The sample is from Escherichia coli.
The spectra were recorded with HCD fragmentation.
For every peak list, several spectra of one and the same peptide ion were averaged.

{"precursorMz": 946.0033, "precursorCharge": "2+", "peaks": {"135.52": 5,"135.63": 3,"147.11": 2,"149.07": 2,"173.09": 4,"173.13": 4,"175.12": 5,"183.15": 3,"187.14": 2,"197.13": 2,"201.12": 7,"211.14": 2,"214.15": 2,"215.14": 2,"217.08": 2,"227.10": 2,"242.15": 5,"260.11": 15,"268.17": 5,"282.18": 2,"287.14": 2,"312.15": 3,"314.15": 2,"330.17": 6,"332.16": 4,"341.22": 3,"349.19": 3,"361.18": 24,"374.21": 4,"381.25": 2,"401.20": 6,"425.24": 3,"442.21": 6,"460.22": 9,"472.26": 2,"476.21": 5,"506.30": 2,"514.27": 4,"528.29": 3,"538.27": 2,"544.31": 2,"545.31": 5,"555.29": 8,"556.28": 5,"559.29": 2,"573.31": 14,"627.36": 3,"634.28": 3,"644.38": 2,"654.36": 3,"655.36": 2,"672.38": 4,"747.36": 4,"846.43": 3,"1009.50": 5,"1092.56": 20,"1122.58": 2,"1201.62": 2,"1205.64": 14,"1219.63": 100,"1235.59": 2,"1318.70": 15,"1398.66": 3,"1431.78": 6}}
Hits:
#1 SLMQLVPIYVLSAN[Deamidated]GER - 99%
Mods: deamidation on N14
Share of listed intensity explained: 72%
Taxon: Escherichia coli
Order not fixed by the main ion series: S1-L2, S12-A13, G15-E16
What each peak is: a2 173.13, y1 175.12, int. PI-28 183.15, int. VP 197.13, b2 201.12, int. PI 211.14, int. QL-28 214.15, int. QL 242.15, int. MQ 260.11, b3-18 314.15, b3 332.16, int. QLV 341.22, y3 361.18, int. PIY 374.21, b4-18 442.21, b4 460.22, int. MQLV 472.26, y4 476.21, a5 545.31, b5-18 555.29, b5-17 556.28, b5 573.31, y6 634.28, a6 644.38, b6-18 654.36, b6-18 isotope 655.36, b6 672.38, y7 747.36, y8 846.43, y9 1009.50, y10 1122.58, y11-18 1201.62, y11 1219.63, y12 1318.70, y13 1431.78